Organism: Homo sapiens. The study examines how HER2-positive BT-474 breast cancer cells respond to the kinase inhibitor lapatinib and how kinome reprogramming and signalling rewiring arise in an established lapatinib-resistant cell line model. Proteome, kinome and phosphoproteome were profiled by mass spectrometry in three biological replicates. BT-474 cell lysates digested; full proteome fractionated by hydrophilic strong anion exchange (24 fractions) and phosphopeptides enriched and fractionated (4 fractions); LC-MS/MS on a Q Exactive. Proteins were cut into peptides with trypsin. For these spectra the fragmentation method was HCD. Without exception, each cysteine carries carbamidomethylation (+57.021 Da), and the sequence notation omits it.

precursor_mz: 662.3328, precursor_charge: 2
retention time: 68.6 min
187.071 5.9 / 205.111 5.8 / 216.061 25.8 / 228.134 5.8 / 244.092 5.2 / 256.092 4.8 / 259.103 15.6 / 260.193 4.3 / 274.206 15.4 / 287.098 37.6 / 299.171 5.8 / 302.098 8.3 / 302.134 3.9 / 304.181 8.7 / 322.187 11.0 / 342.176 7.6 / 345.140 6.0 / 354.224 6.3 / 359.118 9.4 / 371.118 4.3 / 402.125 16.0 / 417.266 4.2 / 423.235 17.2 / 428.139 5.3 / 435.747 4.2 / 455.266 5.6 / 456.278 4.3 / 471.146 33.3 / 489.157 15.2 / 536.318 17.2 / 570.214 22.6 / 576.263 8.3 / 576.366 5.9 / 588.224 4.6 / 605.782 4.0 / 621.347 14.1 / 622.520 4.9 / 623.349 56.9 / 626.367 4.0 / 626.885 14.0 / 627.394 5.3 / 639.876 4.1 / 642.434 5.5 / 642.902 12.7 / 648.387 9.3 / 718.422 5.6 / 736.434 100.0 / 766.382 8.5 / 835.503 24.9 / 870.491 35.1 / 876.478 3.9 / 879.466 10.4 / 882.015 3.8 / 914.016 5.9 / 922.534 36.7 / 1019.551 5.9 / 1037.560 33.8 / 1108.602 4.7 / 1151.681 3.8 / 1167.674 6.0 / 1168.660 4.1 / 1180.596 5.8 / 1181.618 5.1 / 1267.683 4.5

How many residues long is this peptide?
Residue count: 12.

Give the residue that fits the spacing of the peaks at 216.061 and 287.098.
Spacing 71.037 -> alanine (A), residue mass 71.037.

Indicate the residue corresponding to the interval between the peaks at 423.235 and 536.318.
The gap comes to 113.083. The residue that fits is leucine or isoleucine (L/I), residue mass 113.084.

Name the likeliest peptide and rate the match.
  (carb)-GDADSVLSLTFR | 99%

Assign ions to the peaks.
  187.071 internal DA
  216.061 b2
  259.103 a3
  287.098 b3
  302.098 internal DAD
  302.134 internal DSV
  322.187 y2
  402.125 b4
  423.235 y3
  471.146 b5-H2O
  489.157 b5
  536.318 y4
  570.214 b6-H2O
  588.224 b6
  623.349 y5
  718.422 y6-H2O
  736.434 y6
  835.503 y7
  922.534 y8
  1019.551 y9-H2O
  1037.560 y9
  1108.602 y10

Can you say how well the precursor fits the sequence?
The error is +3.3 ppm, given a calculated m/z of 662.3306.

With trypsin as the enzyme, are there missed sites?
Missed sites: 0.

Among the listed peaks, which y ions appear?
y2, y3, y4, y5, y6, y7, y8, y9 and y10.